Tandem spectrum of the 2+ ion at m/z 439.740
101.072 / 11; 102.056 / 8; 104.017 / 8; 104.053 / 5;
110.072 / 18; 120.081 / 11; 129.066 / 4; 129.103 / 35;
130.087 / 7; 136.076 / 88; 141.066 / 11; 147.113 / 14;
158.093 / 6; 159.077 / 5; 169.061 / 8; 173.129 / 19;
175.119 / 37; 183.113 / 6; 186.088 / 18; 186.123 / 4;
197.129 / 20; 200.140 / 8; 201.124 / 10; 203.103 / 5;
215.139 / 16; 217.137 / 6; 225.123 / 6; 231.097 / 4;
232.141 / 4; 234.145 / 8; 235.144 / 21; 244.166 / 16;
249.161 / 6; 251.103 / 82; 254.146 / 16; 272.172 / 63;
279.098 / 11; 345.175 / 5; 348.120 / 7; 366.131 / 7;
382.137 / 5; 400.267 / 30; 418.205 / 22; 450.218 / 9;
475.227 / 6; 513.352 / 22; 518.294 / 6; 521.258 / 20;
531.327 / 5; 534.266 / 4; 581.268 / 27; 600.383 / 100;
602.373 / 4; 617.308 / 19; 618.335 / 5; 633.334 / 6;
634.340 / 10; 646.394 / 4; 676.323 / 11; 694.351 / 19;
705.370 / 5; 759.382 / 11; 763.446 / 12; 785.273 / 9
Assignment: DYSIKPR, 0.99
Calculated mass: 877.4658 Da; Share of listed intensity explained: 49%; Bonds covered: 6 of 6; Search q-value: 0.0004; Protein match: Vacuolar proton pump subunit B (Tb11.01.3560, Q383B1); Location: 27-33; Stretches of unproven order: none
Peak assignments:
| m/z | ion |
|---|---|
| 175.119 | y1 |
| 272.172 | y2 |
| 400.267 | y3 |
| 513.352 | y4 |
| 600.383 | y5 |
| 763.446 | y6 |
| 279.098 | b2 |
| 366.131 | b3 |
| 158.093 | y1-NH3 |
| 348.120 | b3-H2O |
| 251.103 | a2 |
| 173.129 | internal SI-CO |
| 183.113 | internal SI-H2O |
| 201.124 | internal SI |
| 136.076 | immonium Y |

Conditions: The sample derives from Trypanosoma brucei. The sample: material: cells; time: bloodstream form. enzyme=trypsin. The experiment used Q Exactive as its mass spectrometer. Peaks come from MaxQuant's processed lists, in which most multiply charged fragments are given as 1+.